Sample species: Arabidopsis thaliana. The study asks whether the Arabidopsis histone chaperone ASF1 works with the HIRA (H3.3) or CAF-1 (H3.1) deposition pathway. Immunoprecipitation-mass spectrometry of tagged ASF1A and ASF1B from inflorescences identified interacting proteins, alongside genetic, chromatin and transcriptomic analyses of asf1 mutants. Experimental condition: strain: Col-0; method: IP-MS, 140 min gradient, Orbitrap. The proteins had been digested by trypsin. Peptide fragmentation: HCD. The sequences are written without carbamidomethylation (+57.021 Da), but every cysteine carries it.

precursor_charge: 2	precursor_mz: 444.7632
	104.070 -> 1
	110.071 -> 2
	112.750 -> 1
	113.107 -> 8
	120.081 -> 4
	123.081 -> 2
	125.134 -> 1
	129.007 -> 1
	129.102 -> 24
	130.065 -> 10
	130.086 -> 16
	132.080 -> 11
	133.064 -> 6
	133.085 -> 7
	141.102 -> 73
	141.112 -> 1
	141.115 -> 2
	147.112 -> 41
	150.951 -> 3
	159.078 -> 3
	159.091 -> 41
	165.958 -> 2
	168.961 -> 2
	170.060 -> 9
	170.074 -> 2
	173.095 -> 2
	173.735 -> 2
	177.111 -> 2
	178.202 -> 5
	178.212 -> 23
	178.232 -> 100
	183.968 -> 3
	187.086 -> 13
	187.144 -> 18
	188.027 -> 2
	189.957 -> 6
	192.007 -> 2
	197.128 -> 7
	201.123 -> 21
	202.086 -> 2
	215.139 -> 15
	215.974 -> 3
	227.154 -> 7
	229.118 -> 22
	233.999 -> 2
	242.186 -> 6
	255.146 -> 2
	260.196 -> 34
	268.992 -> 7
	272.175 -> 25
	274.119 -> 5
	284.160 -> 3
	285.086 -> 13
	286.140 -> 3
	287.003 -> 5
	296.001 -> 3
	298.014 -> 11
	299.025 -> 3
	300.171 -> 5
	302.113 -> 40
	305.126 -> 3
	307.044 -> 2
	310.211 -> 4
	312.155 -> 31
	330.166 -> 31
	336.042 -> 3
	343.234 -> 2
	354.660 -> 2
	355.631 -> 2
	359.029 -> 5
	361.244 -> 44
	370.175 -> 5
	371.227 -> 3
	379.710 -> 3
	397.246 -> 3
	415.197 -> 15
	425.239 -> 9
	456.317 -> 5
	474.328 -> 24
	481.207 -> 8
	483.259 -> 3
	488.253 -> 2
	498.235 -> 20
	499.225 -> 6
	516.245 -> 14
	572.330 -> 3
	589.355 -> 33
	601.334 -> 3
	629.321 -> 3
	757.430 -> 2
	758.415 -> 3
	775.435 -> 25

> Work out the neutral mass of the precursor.
887.512 Da, obtained as 2 × (m/z − 1.00728).

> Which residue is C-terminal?
That is lysine (K).

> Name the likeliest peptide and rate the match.
#1 IWDITLK	0.99

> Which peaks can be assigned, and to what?
129.102 -> y1-H2O, 130.086 -> y1-NH3, 147.112 -> y1, 159.091 -> immonium W, 242.186 -> y2-H2O, 260.196 -> y2, 272.175 -> a2, 300.171 -> b2, 312.155 -> int. DIT-H2O, 330.166 -> int. DIT, 343.234 -> y3-H2O, 361.244 -> y3, 379.710 -> y6-NH3++, 415.197 -> b3, 456.317 -> y4-H2O, 474.328 -> y4, 516.245 -> int. WDIT, 572.330 -> y5-NH3, 589.355 -> y5, 757.430 -> y6-H2O, 758.415 -> y6-NH3, 775.435 -> y6

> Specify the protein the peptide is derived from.
Notchless protein homolog (NLE1, Q9FLX9), residues 225 to 231; it is shared, with other genes numbering 1.

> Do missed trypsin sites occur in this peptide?
No missed cleavages.